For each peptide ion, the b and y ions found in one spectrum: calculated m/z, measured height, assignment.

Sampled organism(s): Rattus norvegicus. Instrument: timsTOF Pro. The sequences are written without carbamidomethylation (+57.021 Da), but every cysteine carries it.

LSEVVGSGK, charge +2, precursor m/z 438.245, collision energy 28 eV
291.166 ... 240 [y(3)]
330.166 ... 216 [b(3)]
348.188 ... 519 [y(4)]
429.234 ... 237 [b(4)]
447.256 ... 999 [y(5)]
546.325 ... 362 [y(6)]
675.367 ... 525 [y(7)]
729.378 ... 226 [b(8)]
762.399 ... 799 [y(8)]

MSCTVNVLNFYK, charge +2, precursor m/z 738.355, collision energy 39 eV
310.176 ... 796 [y(2)]
457.245 ... 177 [y(3)]
480.158 ... 354 [b(4)]
571.287 ... 521 [y(4)]
579.227 ... 389 [b(5)]
684.372 ... 999 [y(5)]
693.269 ... 637 [b(6)]
783.440 ... 583 [y(6)]
897.483 ... 672 [y(7)]
905.422 ... 654 [b(8)]
996.551 ... 477 [y(8)]
1097.599 ... 645 [y(9)]
1257.630 ... 742 [y(10)]
1329.597 ... 274 [b(11)]
1344.662 ... 371 [y(11)]

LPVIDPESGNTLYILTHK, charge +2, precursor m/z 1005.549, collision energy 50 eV
211.144 ... 639 [b(2)]
284.172 ... 675 [y(2)]
310.213 ... 394 [b(3)]
385.219 ... 552 [y(3)]
423.297 ... 999 [b(4)]
498.303 ... 368 [y(4)]
538.324 ... 675 [b(5)]
611.388 ... 675 [y(5)]
764.419 ... 202 [b(7)]
774.451 ... 456 [y(6)]
851.451 ... 859 [b(8)]
887.535 ... 193 [y(7)]
1159.647 ... 815 [y(10)]
1246.679 ... 79 [y(11)]
1472.774 ... 193 [y(13)]
1587.801 ... 394 [y(14)]

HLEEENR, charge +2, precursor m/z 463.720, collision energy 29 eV
251.150 ... 111 [b(2)]
289.162 ... 129 [y(2)]
380.193 ... 73 [b(3)]
418.204 ... 62 [y(3)]
509.235 ... 153 [b(4)]
547.247 ... 353 [y(4)]
638.278 ... 76 [b(5)]
676.290 ... 999 [y(5)]
752.321 ... 43 [b(6)]
789.374 ... 891 [y(6)]

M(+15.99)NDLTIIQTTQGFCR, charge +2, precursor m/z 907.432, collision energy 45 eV
377.113 ... 977 [b(3)]
482.218 ... 521 [y(3)]
490.197 ... 706 [b(4)]
539.240 ... 630 [y(4)]
591.244 ... 923 [b(5)]
667.298 ... 445 [y(5)]
704.328 ... 586 [b(6)]
768.346 ... 684 [y(6)]
817.412 ... 521 [b(7)]
869.393 ... 760 [y(7)]
997.452 ... 999 [y(8)]
1110.536 ... 782 [y(9)]
1223.620 ... 206 [y(10)]
1324.668 ... 467 [y(11)]
1437.752 ... 652 [y(12)]

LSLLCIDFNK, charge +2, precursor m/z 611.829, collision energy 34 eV
261.156 ... 529 [y(2)]
314.207 ... 541 [b(3)]
408.224 ... 476 [y(3)]
427.292 ... 387 [b(4)]
523.251 ... 410 [y(4)]
587.322 ... 606 [b(5)]
636.335 ... 280 [y(5)]
796.366 ... 999 [y(6)]
909.450 ... 934 [y(7)]
1022.534 ... 315 [y(8)]
1109.566 ... 321 [y(9)]

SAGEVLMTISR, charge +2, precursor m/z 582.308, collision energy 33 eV
345.140 ... 251 [b(4)]
444.209 ... 618 [b(5)]
476.283 ... 510 [y(4)]
557.293 ... 712 [b(6)]
607.323 ... 395 [y(5)]
720.407 ... 848 [y(6)]
789.381 ... 288 [b(8)]
819.476 ... 999 [y(7)]
948.518 ... 489 [y(8)]
1005.540 ... 295 [y(9)]

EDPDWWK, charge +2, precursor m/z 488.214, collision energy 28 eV
333.192 ... 778 [y(2)]
519.271 ... 874 [y(3)]
634.298 ... 864 [y(4)]
731.351 ... 999 [y(5)]
846.378 ... 682 [y(6)]

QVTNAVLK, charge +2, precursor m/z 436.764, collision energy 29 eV
260.197 ... 999 [y(2)]
359.265 ... 488 [y(3)]
430.302 ... 409 [y(4)]
544.345 ... 496 [y(5)]
645.393 ... 771 [y(6)]

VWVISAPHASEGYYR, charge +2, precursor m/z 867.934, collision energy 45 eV
286.155 ... 480 [b(2)]
385.223 ... 999 [b(3)]
498.307 ... 739 [b(4)]
656.377 ... 726 [b(6)]
774.342 ... 688 [y(6)]
845.379 ... 285 [y(7)]
890.488 ... 337 [b(8)]
982.438 ... 545 [y(8)]
1048.557 ... 700 [b(10)]
1079.490 ... 454 [y(9)]
1150.528 ... 441 [y(10)]
1237.560 ... 856 [y(11)]
1350.644 ... 246 [y(12)]
1449.712 ... 402 [y(13)]

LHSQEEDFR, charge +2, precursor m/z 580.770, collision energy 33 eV
251.150 ... 920 [b(2)]
322.187 ... 989 [y(2)]
437.214 ... 999 [y(3)]
566.257 ... 656 [y(4)]
695.299 ... 490 [y(5)]
823.358 ... 460 [y(6)]
839.353 ... 598 [b(7)]
910.390 ... 225 [y(7)]
1047.449 ... 901 [y(8)]

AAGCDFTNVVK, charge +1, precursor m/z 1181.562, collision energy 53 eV
246.181 ... 999 [y(2)]
459.293 ... 472 [y(4)]
560.340 ... 527 [y(5)]
622.229 ... 454 [b(6)]
707.409 ... 736 [y(6)]
723.277 ... 291 [b(7)]
822.436 ... 418 [y(7)]
837.320 ... 581 [b(8)]
936.388 ... 272 [b(9)]
1035.456 ... 327 [b(10)]

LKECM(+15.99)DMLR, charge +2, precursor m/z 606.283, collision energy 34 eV
288.203 ... 581 [y(2)]
371.229 ... 540 [b(3)]
419.243 ... 938 [y(3)]
534.270 ... 887 [y(4)]
681.306 ... 948 [y(5)]
793.322 ... 500 [b(6)]
841.336 ... 999 [y(6)]
924.362 ... 377 [b(7)]
970.379 ... 347 [y(7)]